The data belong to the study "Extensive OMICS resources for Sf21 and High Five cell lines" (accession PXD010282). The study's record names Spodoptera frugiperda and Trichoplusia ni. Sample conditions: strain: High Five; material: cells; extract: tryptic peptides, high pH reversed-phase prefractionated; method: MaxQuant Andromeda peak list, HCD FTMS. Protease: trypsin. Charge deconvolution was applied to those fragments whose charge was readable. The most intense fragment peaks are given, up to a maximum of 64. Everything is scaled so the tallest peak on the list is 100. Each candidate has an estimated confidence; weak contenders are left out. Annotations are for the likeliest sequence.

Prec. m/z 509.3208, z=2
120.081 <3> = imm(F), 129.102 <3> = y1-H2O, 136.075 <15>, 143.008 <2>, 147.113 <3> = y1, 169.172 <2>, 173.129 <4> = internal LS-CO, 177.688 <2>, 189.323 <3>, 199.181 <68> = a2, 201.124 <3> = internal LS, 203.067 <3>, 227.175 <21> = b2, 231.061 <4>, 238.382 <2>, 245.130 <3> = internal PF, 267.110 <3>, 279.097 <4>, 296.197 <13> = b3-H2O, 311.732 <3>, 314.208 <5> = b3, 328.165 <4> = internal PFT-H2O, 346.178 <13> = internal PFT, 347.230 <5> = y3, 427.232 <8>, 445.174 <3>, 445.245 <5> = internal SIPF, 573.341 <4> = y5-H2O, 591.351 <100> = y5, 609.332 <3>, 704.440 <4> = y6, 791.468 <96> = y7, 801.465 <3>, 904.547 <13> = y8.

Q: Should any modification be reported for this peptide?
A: No, none to report.

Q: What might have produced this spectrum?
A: {"LLSIPFTVK": "99%"}